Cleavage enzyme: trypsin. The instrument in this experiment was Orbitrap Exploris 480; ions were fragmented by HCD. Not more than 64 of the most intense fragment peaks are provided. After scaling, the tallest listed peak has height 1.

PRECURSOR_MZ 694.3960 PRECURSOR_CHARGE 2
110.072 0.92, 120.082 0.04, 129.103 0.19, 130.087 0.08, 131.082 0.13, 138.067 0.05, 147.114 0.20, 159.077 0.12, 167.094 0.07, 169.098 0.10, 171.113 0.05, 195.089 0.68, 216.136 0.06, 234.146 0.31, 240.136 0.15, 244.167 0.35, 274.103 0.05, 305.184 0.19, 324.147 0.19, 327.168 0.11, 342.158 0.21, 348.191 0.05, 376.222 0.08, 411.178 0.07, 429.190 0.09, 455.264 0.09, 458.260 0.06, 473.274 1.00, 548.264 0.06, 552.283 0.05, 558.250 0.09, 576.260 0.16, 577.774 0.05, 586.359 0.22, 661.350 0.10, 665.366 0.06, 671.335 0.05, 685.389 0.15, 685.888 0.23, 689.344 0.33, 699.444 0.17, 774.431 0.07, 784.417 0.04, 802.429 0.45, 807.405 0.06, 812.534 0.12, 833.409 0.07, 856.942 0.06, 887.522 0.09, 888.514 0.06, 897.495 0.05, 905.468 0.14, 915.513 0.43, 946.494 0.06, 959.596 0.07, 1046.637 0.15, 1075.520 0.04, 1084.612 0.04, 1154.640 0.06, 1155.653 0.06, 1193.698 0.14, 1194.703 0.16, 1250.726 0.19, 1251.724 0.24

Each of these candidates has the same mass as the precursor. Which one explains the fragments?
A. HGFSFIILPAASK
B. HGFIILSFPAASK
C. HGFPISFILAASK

HGFSFIILPAASK, candidate A. Matching b and y ions: 21 for A, 13 for B and 11 for C.

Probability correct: 0.99
Fragment assignments:
m/z 110.072: H immonium
m/z 120.082: F immonium
m/z 129.103: y1-H2O
m/z 130.087: y1-NH3
m/z 131.082: AS-CO internal
m/z 147.114: y1
m/z 159.077: AS internal
m/z 167.094: a2
m/z 169.098: PA internal
m/z 195.089: b2
m/z 216.136: y2-H2O
m/z 234.146: y2
m/z 240.136: PAA internal
m/z 305.184: y3
m/z 324.147: b3-H2O
m/z 327.168: PAAS internal
m/z 342.158: b3
m/z 348.191: SFI internal
m/z 376.222: y4
m/z 411.178: b4-H2O
m/z 429.190: b4
m/z 455.264: y5-H2O
m/z 458.260: b8++
m/z 473.274: y5
m/z 548.264: a5
m/z 558.250: b5-H2O
m/z 576.260: b5
m/z 586.359: y6
m/z 661.350: a6
m/z 671.335: b6-H2O
m/z 685.389: p-H2O++
m/z 685.888: p-H2O++ isotope
m/z 689.344: b6
m/z 699.444: y7
m/z 774.431: a7
m/z 784.417: b7-H2O
m/z 802.429: b7
m/z 812.534: y8
m/z 887.522: a8
m/z 897.495: b8-H2O
m/z 915.513: b8
m/z 959.596: y9
m/z 1046.637: y10
m/z 1154.640: b11
m/z 1155.653: b11 isotope
m/z 1193.698: y11
m/z 1194.703: y11 isotope
m/z 1250.726: y12
m/z 1251.724: y12 isotope